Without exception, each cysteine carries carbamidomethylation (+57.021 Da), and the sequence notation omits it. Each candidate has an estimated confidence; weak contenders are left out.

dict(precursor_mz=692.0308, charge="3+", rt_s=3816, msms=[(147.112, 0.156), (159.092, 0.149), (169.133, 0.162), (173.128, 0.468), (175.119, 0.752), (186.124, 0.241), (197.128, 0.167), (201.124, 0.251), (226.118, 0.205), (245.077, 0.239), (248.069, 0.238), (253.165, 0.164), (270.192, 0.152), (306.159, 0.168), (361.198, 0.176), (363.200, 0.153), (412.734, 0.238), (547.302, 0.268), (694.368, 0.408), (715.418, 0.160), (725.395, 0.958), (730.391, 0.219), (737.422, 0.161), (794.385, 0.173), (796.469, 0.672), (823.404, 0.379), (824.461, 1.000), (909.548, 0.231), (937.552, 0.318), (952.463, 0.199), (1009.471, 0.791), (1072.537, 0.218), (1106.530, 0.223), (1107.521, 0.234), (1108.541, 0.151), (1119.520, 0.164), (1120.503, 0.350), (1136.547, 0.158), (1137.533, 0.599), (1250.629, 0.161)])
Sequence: IRPETQVIQGEEFSVWR - 99%
Molecular formula: C93H144N26O28
Monoisotopic mass: 2073.0643 Da
Share of listed intensity explained: 67%
Protein match: Uncharacterized protein (DPMN_000462, A0A9D4RS19)
Residues: 19-35
Order taken from the database: I1-R2, P3-Q6, S14-V15
Identified fragments: 175.119 y_1 | 361.198 y_2 | 547.302 y_4 | 694.368 y_5 | 823.404 y_6 | 952.463 y_7 | 1009.471 y_8 | 1137.533 y_9 | 1250.629 y_10 | 270.192 b_2 | 725.395 b_6 | 363.200 b_6(2+) | 824.461 b_7 | 412.734 b_7(2+) | 937.552 b_8 | 1119.520 y_9-18 | 1120.503 y_9-17 | 253.165 b_2-17 | 796.469 a_7 | 909.548 a_8 | 159.092 imm W

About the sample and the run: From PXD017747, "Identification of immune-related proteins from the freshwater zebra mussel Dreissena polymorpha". The sample analysed here came from Dreissena polymorpha. Proteins were digested with trypsin. Instrument = Q Exactive HF.